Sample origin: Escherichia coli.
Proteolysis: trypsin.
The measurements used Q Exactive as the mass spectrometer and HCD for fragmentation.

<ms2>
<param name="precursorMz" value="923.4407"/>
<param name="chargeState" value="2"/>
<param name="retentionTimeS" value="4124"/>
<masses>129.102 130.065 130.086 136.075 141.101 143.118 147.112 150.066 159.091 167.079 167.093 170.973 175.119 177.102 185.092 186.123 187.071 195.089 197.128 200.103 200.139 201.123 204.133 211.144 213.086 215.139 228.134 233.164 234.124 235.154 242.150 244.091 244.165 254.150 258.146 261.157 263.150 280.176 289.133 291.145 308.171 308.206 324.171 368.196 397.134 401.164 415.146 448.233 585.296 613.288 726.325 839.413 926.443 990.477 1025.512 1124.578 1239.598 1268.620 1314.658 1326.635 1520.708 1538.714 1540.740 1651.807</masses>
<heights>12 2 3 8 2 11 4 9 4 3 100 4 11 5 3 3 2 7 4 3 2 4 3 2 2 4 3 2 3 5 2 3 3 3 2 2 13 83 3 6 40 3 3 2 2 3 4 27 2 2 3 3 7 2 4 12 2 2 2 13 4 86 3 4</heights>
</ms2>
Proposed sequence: (cam)-HLPDSDVVSIYDAAMR, 65% / H(cam)LPDSDVVSIYDAAMR, 25%
Too few site-determining ions to place the modification firmly.
From protein: Aconitate hydratase A (acnA, P25516)
Precursor neutral mass: 1844.867 Da
Peak assignments (top candidate):
a(1) 167.093
y(14) 1538.714
a(2) 280.176
b(2) 308.171
y(4) 448.233
y(12) 1326.635
y(10) 1124.578
y(1) 175.119
imm(Y) 136.075
b(1) 195.089
y(8) 926.443
int(PDSD) 415.146
y(15) 1651.807
y(9) 1025.512
y(14)-18 1520.708
int(SI) 201.123
b(14) 1540.740
int(PD-28) 185.092
y(6) 726.325
y(2)-17 289.133
y(7) 839.413
int(PDSDVV) 613.288
int(LP) 211.144
int(PD) 213.086
int(DA) 187.071
y(11) 1239.598